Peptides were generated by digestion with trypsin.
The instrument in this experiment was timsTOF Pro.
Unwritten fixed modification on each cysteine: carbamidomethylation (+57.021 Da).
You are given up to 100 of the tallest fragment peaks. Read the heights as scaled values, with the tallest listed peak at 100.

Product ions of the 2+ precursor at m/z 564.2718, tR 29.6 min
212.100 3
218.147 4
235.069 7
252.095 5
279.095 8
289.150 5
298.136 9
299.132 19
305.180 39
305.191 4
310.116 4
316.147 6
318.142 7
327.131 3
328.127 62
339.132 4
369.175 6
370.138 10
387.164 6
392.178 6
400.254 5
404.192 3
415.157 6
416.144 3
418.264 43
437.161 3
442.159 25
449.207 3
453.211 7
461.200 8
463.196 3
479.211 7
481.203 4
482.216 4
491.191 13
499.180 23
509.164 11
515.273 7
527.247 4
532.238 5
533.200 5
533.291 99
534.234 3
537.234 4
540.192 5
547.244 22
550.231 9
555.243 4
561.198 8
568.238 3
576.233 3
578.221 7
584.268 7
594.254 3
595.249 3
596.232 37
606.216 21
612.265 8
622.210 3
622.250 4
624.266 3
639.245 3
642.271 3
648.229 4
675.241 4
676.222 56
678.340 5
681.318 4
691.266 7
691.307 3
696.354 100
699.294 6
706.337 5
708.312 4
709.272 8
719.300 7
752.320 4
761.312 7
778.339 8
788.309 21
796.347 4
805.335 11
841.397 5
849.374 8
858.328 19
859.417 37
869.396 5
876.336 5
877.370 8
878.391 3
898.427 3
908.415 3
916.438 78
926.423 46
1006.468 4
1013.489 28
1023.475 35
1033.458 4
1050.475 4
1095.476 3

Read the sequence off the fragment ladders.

The uncharged mass of the precursor at m/z 564.2718 (2+) is 1126.529 Da.

y series from the C-terminal end, starting value H2O + H+ (19.018):
y2 218.147: +199.129 = a gap that could be A + K
y3 305.180: +87.033 = S
y4 418.264: +113.084 = L/I
y5 533.291: +115.027 = D
y6 696.354: +163.063 = Y
y7 859.417: +163.063 = Y
y8 916.438: +57.021 = G
y9 1013.489: +97.051 = P
Final y -> MH+: 114.05 = N

The b-ion series, read from the N-terminus, with a start of 1.007 (one proton):
b2 212.100: +211.093 = a gap that could be N + P
b? 595.249: +383.149 = residues not identified by this step

These steps get as far as NPGYYDLS<gap 199.129>, leaving the gaps open. L stands for leucine or isoleucine, which have the same mass.

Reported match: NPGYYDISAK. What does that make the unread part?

199.129 Da is AK, whose residues add up to 199.132.
Its calculated mass is 1126.529 Da, and the precursor gives 1126.529.

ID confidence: high, 99%
Assigned peaks: 218.147 (y2+), 305.180 (y3+), 418.264 (y4+), 533.291 (y5+), 696.354 (y6+), 859.417 (y7+), 916.438 (y8+), 1013.489 (y9+), 212.100 (b2+), 595.249 (b5+), 400.254 (y4-H2O+), 678.340 (y6-H2O+), 898.427 (y8-H2O+), 252.095 (b3-NH3+), 415.157 (b4-NH3+), 578.221 (b5-NH3+), 298.136 (int. DIS-H2O), 316.147 (int. DIS), 318.142 (int. PGY), 392.178 (int. YDI), 442.159 (int. YYD), 479.211 (int. YDIS), 481.203 (int. PGYY), 499.180 (int. GYYD), 555.243 (int. YYDI), 596.232 (int. PGYYD)